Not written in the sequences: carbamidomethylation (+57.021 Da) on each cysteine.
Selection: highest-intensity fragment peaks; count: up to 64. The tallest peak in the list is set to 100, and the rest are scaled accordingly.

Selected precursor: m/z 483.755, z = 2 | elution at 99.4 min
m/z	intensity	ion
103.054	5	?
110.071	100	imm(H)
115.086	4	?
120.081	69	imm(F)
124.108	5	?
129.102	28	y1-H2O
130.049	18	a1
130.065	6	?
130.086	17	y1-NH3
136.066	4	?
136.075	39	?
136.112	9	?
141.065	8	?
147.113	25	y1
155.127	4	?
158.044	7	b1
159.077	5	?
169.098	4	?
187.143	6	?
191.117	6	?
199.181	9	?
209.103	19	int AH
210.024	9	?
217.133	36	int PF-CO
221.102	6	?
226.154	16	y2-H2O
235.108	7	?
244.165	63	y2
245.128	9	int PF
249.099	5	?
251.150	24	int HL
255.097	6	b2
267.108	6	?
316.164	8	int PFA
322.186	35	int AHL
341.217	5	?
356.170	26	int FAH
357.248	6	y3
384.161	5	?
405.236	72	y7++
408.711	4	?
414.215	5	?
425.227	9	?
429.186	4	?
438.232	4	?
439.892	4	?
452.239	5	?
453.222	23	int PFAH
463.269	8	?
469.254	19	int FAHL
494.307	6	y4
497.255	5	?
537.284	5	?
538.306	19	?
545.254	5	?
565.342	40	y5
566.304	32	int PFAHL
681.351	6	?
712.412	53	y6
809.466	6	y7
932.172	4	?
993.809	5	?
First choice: (ac)-DPFAHLPK
Probability correct: 99%
Share of listed intensity explained: 75%; Source protein: Elongation factor 1-gamma (EEF1G, P26641); Location: 278-285; Order taken from the database: none

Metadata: The sample comes from Homo sapiens. The sample: material: cultured cells; method: SILAC triplex (light, medium, heavy), Q Exactive HCD DDA; mixed cell types: embryonic stem cells, embryonic stem cell-derived MSC, bone marrow-derived MSC; extract: cytosolic protein fraction; fraction: 8. The digest was prepared with trypsin. The technique used to fragment the peptides was HCD.